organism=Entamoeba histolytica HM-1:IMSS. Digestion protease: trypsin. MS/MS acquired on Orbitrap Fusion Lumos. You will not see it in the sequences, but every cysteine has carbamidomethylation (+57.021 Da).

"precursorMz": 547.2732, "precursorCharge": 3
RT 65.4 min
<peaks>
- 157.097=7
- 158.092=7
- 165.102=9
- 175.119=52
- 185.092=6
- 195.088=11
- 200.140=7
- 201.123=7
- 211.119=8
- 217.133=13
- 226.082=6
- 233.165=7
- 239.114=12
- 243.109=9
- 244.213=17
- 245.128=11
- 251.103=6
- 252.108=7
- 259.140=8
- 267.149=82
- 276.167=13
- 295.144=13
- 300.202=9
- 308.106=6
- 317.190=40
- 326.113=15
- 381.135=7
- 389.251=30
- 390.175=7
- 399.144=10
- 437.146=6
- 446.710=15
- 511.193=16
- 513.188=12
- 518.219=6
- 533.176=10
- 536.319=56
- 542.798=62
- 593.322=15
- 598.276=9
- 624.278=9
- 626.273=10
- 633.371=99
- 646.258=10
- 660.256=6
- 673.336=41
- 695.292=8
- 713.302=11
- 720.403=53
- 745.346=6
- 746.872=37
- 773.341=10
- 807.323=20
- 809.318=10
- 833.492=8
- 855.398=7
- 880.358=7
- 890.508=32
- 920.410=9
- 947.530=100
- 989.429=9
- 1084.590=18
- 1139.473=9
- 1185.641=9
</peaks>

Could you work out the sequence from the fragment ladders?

The 3+ precursor ion, m/z 547.2732, has neutral mass 1638.798 Da.

Series: y; read from: C-terminus; start: water plus a proton (19.018):
y1 175.119: +156.101 = R
y2 276.167: +101.048 = T
y3 389.251: +113.084 = L/I
y4 536.319: +147.068 = F
y5 633.371: +97.052 = P
y6 720.403: +87.032 = S
y7 833.492: +113.089 = L/I
y8 890.508: +57.016 = G
y9 947.530: +57.022 = G
y10 1084.590: +137.060 = H
y11 1185.641: +101.051 = T
From the last y ion up to MH+: 454.16 = an unassigned stretch

b series, reading in from the N-terminus, initial value a proton (1.007):
b2 295.144: +294.137 = maybe F + F
b? 807.323: +512.179 = an unassigned stretch
b? 920.410: +113.087 = L/I

Joining the ladders at b 295.144 and y 1185.641: 160.03 = C(+57.02)

So far the sequence reads <294.137>CTHGGLSPFLTR, with masses in place of the unread parts. Mass does not tell L from I, so L stands for either.

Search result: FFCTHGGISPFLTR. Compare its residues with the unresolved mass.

294.137: FF, 294.137 by calculation
Calculated mass 1638.798 Da; observed 1638.798 Da.

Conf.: 0.99
Fragment assignments: 947.530 -> y9; 633.371 -> y5; 267.149 -> a2; 542.798 -> y10 2+; 536.319 -> y4; 720.403 -> y6; 175.119 -> y1; 673.336 -> y12 2+; 317.190 -> y5 2+; 746.872 -> y13 2+; 890.508 -> y8; 389.251 -> y3; 807.323 -> b7; 1084.590 -> y10; 593.322 -> y11 2+; 217.133 -> internal-PF-CO; 295.144 -> b2; 276.167 -> y2; 239.114 -> internal-TH; 195.088 -> internal-HG; 245.128 -> internal-PF; 399.144 -> internal-CTH; 920.410 -> b8; 989.429 -> b9-H2O; 1185.641 -> y11; 211.119 -> internal-TH-CO; 833.492 -> y7; 259.140 -> y2-NH3; 201.123 -> internal-IS; 381.135 -> internal-CTH-H2O; 252.108 -> internal-HGG; 158.092 -> y1-NH3; 157.097 -> internal-SP-CO; 308.106 -> internal-FC; 185.092 -> internal-SP